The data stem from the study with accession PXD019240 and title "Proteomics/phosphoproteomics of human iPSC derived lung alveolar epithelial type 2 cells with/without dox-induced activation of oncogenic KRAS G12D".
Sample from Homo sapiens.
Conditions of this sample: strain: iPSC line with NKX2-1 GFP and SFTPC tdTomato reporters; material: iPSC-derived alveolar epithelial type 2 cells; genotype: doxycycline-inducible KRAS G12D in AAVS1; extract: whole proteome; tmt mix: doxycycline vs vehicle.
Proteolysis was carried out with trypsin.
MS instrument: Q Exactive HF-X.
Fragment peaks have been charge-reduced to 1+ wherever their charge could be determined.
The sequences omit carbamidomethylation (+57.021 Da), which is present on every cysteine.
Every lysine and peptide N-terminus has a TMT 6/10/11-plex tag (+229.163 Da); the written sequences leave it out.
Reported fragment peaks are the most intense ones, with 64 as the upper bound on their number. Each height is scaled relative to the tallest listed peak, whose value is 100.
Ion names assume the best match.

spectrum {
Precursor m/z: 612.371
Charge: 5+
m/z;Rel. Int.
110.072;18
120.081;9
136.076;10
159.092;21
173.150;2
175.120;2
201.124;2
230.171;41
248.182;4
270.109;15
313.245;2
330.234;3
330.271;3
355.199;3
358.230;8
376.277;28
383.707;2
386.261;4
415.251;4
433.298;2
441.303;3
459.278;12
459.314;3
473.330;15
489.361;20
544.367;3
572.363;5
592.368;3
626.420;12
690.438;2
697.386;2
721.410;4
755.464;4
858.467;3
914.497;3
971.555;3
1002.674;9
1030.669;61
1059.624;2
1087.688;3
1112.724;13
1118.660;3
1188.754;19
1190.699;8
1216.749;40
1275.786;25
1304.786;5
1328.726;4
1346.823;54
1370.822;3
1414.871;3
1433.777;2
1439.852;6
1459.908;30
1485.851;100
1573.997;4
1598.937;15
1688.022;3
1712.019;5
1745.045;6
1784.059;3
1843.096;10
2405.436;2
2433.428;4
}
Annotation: y1 = 376.28, y2 = 489.36, y3 = 626.42, y4 = 755.46, y5 = 1112.72, y6 = 1275.79, y7 = 1346.82, y8 = 1459.91, y10 = 1688.02, y11 = 1745.05, b1 = 358.23, b2 = 459.28, b3 = 572.36, b5 = 1030.67, b6 = 1216.75, b8 = 1370.82, b9 = 1485.85, b10 = 1598.94, b11 = 1712.02, a1 = 330.23, a3 = 544.37, a5 = 1002.67, a6 = 1188.75, int(PGD) = 270.11, int(TK-H2O) = 441.30, int(TK) = 459.31, int(AYK) = 592.37, int(AYKE) = 721.41, imm H = 110.07, imm Y = 136.08, imm W = 159.09, tag ion = 230.17
Peptide matches:
- QTITKWPGDILAYKEHLK - 99%
Formula: C132[13C]16H237N29[15N]4O35 | Explained intensity: 83% | Bond coverage: 16 of 17 | Observed mass: 3056.819 Da | Residues whose order the peaks leave open: T4-K5